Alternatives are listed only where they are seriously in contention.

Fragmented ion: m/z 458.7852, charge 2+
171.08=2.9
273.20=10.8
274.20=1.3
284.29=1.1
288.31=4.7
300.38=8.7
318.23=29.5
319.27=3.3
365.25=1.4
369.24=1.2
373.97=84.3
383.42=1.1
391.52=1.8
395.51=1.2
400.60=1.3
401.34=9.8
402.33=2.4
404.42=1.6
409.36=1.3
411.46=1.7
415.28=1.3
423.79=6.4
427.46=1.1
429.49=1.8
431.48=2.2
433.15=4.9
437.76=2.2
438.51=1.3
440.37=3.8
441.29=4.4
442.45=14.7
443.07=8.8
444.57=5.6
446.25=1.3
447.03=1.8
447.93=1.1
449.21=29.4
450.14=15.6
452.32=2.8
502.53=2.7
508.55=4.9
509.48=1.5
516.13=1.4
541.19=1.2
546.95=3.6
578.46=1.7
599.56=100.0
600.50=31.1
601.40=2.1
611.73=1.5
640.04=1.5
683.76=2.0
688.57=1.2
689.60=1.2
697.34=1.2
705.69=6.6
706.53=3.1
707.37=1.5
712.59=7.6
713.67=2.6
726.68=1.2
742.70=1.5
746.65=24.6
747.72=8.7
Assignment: GLFPTLLR
Conf.: secure, 99%
Mods: none
Chemical formula: C44H73N11O10
Calculated mass: 915.5542 Da
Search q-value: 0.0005
Fragment ions: y2 +LR at 288.31; y3 +L at 401.34; y4 +T at 502.53; y5 +P at 599.56; y6 +F at 746.65; y6^2 at 373.97; b2 +GL at 171.08; b3 +F at 318.23; y5^2 or b3-H2O at 300.38; y3 isotope at 402.33; y5 isotope at 600.50; y6 isotope at 747.72

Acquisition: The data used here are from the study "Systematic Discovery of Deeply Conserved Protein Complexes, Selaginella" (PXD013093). The sample originates from Selaginella moellendorffii. Sample details: run type: fraction series; material: green tissue; extract: native protein extract, size exclusion chromatography; fraction: SEC fraction 23. The proteins underwent trypsin digestion. The instrument in this experiment was Orbitrap Fusion Lumos. MS2 resolution: low (0.5 m/z tolerance).